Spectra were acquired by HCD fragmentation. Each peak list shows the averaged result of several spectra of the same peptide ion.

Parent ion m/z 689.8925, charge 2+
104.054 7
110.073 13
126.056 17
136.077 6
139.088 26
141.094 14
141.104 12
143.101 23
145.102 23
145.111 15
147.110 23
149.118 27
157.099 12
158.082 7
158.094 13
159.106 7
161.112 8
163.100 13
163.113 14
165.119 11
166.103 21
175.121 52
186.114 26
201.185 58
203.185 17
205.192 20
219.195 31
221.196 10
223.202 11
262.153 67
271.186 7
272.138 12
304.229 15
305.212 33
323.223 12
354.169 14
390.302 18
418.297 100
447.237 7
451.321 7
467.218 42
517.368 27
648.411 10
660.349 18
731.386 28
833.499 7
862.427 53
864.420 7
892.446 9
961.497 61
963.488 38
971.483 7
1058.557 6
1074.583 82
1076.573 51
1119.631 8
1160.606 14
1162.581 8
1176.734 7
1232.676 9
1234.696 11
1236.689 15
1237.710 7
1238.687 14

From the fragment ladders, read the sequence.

Given a precursor m/z of 689.8925 and a charge of 2+, the neutral mass equals 1377.770 Da.

Reading the y ions from the C-terminus, with water plus a proton (19.018) as the start:
y1 175.121: +156.103 = R
y(n) 447.237: +272.116 = an open gap
y(n) 660.349: +213.112 = tentatively G + R, or N + V, order unknown
y(n) 731.386: +71.037 = A
y(n) 862.427: +131.041 = M
y(n) 961.497: +99.070 = V
Step from the last y ion to MH+: 417.28 = L/I with the terminal +304.21

b series (read from the N-terminus; start 1.007, a proton):
b1 418.297: +417.290 = L/I with the terminal +304.21
b2 517.368: +99.071 = V
b3 648.411: +131.043 = M
b(n) 833.499: +185.088 = tentatively A + N, or G + Q, order unknown

Joining the ladders at b 833.499 and y 660.349: 114.06 = an open gap
Joining the ladders at b 833.499 and y 447.237: 99.05 = V

Sequence with mass gaps: (+304.21)-LVMA<gap 114.06>V<gap 272.116>R. L is written for L/I.

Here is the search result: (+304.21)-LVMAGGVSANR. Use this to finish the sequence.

114.06: GG, 114.043 by calculation
272.116: SAN, 272.112 by calculation
Whole peptide: calculated 1377.771 Da, measured 1377.770.

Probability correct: 0.99
Explained peaks: {"418.297": "b1", "961.497": "y10", "862.427": "y9", "175.121": "y1", "305.212": "intact tag", "731.386": "y8", "517.368": "b2", "660.349": "y7", "390.302": "a1", "158.094": "y1-NH3", "272.138": "y2-NH3", "648.411": "b3", "833.499": "b6", "104.054": "Imm-M", "447.237": "y4"}